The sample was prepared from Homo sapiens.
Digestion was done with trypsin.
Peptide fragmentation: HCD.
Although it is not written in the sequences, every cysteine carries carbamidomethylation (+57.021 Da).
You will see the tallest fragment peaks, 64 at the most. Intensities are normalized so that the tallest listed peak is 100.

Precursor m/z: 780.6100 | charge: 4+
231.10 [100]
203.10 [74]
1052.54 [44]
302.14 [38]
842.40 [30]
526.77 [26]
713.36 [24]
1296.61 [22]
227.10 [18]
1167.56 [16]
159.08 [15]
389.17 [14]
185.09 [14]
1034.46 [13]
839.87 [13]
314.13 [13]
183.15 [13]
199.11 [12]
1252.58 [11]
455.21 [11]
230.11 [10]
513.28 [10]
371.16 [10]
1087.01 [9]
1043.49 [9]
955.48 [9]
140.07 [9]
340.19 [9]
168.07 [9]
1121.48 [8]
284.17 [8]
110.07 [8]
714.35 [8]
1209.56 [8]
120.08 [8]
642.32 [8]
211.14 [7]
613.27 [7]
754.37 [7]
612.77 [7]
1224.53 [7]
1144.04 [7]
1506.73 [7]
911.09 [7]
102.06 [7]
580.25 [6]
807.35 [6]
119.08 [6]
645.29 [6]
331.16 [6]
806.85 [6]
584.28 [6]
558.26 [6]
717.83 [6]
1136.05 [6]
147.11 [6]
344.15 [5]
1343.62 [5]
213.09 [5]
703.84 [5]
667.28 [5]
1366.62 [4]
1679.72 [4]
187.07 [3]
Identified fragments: 231.10 is b2, 203.10 is a2, 1052.54 is y9, 302.14 is b3, 842.40 is y7, 526.77 is y9²⁺, 713.36 is y6, 1296.61 is y11, 227.10 is int. PE, 1167.56 is y10, 159.08 is int. AS, 389.17 is b4, 185.09 is int. SP, 1034.46 is b20²⁺, 314.13 is int. SPE, 183.15 is int. PI-CO, 199.11 is int. PE-CO, 455.21 is int. N(+0.98)PIE, 230.11 is int. TQ, 513.28 is y4, 371.16 is b4-H2O, 955.48 is y8, 340.19 is int. PIE, 284.17 is y2, 110.07 is imm(H), 1209.56 is y22²⁺, 642.32 is y5, 211.14 is int. PI, 1144.04 is y21²⁺, 1506.73 is y13, 911.09 is y25³⁺, 102.06 is imm(E), 807.35 is b16²⁺, 645.29 is int. PESMLS, 584.28 is y10²⁺, 558.26 is int. PESML, 147.11 is y1, 213.09 is b2-H2O
Best match: TEASPESMLSPSHGSN(+0.98)PIEDPLEAETQHK (80%); or TEASPESMLSPSHGSNPIEDPLEAETQHK as its M+1 isotope (20%)
Protein: Bromodomain-containing protein 8 (BRD8, Q9H0E9)
Position in protein: 576-604
Species: Homo sapiens